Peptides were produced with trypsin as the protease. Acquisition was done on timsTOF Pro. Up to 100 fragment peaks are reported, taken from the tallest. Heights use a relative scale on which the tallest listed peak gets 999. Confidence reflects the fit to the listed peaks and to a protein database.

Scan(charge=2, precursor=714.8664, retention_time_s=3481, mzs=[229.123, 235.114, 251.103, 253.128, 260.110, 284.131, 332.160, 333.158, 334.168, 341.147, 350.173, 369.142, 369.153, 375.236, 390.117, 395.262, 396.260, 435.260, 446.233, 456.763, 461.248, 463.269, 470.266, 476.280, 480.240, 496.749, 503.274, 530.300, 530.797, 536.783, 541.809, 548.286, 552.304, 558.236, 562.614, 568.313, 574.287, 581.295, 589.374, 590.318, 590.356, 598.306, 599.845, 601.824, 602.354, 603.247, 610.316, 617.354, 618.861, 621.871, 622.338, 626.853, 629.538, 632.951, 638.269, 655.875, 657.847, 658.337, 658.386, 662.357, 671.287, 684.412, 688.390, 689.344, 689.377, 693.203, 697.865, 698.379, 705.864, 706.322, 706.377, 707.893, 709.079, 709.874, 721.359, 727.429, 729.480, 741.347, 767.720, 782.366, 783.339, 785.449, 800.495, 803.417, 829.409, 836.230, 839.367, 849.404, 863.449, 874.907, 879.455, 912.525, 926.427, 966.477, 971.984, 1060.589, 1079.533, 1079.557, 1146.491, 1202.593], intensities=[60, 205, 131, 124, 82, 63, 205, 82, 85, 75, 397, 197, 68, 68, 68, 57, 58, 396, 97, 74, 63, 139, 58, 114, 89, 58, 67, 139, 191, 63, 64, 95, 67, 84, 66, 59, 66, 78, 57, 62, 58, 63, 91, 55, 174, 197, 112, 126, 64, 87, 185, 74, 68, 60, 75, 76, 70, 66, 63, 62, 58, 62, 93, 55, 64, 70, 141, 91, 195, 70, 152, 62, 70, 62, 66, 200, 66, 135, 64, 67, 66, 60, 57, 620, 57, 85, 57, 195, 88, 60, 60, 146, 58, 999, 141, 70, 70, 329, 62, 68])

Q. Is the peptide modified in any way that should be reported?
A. Negative.

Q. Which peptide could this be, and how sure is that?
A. YSVIYDAIEEVK
Estimated probability: 99%

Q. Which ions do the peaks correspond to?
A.
251.103 b_2
332.160 b_3-H2O
350.173 b_3
617.354 y_5
688.390 y_6
705.864 p-H2O²⁺
741.347 b_6
803.417 y_7
966.477 y_8
1079.557 y_9